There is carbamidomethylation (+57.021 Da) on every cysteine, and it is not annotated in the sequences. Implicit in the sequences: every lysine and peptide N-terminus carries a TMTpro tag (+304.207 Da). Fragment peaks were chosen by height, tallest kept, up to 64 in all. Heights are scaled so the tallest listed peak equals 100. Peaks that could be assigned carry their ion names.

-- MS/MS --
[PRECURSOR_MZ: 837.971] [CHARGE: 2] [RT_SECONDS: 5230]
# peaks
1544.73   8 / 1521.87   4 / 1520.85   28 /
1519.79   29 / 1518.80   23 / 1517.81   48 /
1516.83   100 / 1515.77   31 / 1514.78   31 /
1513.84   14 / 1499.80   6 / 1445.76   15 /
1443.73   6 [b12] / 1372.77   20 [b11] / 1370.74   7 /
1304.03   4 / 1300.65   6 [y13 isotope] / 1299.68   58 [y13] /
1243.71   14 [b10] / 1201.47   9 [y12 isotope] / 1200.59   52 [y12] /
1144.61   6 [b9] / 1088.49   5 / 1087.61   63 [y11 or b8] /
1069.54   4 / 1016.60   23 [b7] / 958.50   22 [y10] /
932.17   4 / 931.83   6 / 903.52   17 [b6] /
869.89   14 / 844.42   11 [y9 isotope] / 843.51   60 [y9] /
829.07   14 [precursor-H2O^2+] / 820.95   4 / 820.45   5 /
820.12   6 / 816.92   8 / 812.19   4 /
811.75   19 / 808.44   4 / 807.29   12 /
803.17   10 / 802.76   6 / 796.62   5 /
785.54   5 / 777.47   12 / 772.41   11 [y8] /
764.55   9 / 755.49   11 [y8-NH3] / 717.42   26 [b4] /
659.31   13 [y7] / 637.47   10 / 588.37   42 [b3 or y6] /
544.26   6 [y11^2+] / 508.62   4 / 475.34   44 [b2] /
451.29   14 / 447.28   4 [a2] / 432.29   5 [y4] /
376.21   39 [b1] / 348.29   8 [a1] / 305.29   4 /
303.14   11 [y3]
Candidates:
1. AVIEDALAGVEAGR 99%
Bond coverage: 11 of 13
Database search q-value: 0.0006
Protein: Beta-phosphoglucomutase (KY5_7209, A0A291QL20)
Residues: 188-201
Residues whose order the peaks leave open: A8-G9, G13-R14

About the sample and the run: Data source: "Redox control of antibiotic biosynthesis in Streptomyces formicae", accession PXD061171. The sample was taken from Streptomyces formicae. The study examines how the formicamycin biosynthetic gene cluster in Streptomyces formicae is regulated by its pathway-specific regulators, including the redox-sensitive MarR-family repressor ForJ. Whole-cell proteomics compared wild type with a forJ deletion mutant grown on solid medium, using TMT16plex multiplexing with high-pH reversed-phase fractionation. enzyme=trypsin. Recorded with CID fragmentation (instrument: Orbitrap Eclipse). The fragment scans are low resolution (about ±0.5 m/z).